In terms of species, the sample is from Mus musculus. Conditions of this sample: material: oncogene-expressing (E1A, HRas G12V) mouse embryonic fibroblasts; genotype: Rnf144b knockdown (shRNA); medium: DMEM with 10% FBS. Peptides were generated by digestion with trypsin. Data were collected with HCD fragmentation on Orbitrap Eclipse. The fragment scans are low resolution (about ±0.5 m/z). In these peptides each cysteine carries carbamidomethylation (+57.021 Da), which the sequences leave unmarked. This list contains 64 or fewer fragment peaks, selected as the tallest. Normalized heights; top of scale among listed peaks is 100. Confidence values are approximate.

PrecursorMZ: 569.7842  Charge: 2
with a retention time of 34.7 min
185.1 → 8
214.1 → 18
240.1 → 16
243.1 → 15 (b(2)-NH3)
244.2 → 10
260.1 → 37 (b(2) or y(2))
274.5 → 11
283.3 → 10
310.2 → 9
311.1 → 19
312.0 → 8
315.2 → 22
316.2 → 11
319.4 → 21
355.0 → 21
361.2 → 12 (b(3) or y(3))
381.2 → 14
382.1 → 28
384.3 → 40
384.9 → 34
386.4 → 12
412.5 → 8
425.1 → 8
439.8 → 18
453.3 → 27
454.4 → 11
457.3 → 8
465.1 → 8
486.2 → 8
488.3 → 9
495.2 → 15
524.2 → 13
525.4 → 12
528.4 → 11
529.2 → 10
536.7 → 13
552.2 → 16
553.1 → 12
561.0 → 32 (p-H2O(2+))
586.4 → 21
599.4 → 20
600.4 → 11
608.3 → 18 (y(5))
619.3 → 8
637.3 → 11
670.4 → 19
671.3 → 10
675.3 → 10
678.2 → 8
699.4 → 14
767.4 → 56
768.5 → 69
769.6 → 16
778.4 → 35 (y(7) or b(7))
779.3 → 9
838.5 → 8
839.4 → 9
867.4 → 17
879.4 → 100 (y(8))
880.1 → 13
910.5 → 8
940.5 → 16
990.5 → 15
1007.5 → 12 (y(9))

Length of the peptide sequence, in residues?
The peptide is 10 residues long.

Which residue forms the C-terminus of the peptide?
Lysine [K].

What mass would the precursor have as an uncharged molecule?
1137.554 Da, the result of (m/z minus 1.00728) times 2.

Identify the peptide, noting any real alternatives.
- MQTGLSCTLK - 98%

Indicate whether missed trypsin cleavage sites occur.
No missed sites.

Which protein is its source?
Nibrin (Nbn, Q9R207), residues 83 to 92.

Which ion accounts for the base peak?
The ion at m/z 879.4 is y(8), corresponding to the last 8 residues (TGLSCTLK), charge 1+.